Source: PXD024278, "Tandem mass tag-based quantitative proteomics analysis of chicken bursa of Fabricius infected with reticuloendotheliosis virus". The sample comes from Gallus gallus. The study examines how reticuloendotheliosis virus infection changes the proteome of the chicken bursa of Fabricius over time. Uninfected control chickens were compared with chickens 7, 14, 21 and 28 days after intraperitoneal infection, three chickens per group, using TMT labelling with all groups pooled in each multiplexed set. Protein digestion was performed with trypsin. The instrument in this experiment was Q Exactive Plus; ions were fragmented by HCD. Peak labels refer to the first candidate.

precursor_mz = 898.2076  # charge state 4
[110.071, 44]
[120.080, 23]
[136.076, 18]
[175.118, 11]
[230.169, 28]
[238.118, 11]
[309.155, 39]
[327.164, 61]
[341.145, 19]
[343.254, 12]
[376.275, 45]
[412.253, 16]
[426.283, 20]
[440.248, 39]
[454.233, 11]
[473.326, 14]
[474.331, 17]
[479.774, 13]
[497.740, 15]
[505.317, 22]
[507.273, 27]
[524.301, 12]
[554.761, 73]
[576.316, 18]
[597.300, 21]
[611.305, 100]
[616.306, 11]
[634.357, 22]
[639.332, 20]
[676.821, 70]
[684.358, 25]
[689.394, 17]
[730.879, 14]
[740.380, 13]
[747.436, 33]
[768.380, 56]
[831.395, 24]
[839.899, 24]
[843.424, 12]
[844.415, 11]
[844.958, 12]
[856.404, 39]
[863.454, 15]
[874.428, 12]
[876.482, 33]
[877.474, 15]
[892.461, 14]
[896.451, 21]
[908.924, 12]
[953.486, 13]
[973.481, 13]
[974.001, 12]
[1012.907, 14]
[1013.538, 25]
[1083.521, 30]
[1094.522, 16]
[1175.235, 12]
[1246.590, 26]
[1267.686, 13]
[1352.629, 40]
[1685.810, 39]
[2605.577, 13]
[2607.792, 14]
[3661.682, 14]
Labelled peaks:
ion	m/z
y1	175.118
y6	684.358
y8	856.404
y10	1083.521
y11	1246.590
y16	1685.810
y16++	843.424
b4	639.332
b5	768.380
b7++	497.740
b8++	554.761
b9++	611.305
b10	1352.629
b10++	676.821
b13++	839.899
b14++	896.451
b13-NH3++	831.395
a5	740.380
internal PTQ-H2O	309.155
internal PTQ	327.164
internal PEN	341.145
internal PTQI	440.248
imm(H)	110.071
imm(Y)	136.076
cleaved tag	230.169
Rank 1: [TMT6plex]-GQSHEPENLMPTQIIPGTALYNIGDMVHAAR (high, 90%)
PTMs: a TMT 6/10/11-plex tag on the N-terminus
Monoisotopic mass: 3588.8020 Da
Error: -0.2 ppm
Bond coverage: 14 of 30
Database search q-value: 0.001
Taxon: Gallus gallus
Measured neutral mass: 3588.801 Da